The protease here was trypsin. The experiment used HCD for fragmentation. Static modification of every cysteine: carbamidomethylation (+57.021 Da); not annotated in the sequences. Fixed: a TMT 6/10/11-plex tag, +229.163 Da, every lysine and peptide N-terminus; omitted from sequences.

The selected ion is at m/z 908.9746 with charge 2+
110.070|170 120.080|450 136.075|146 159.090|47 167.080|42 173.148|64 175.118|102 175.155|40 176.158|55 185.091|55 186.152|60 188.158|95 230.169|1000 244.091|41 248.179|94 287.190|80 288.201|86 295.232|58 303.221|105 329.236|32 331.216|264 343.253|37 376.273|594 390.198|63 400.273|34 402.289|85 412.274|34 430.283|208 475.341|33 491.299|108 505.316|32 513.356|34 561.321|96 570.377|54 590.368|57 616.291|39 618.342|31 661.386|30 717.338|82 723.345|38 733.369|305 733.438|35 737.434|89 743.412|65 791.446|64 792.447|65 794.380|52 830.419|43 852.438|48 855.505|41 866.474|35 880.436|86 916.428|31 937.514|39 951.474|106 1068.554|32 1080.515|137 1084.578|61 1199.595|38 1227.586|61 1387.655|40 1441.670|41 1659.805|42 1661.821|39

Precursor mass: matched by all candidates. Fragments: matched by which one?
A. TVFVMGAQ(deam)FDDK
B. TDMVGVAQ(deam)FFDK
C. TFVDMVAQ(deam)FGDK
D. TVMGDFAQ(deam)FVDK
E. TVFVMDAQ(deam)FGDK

D, namely TVMGDFAQ(deam)FVDK.

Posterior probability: 0.99
Fragment ions:
mz,ion
376.273,y1
491.299,y2
590.368,y3
737.434,y4
866.474,y5
937.514,y6
1084.578,y7
1199.595,y8
1387.655,y10
331.216,b1
430.283,b2
561.321,b3
618.342,b4
733.369,b5
880.436,b6
951.474,b7
1080.515,b8
1227.586,b9
1441.670,b11
412.274,b2-H2O
303.221,a1
402.289,a2
852.438,a6
120.080,imm. F
230.169,intact tag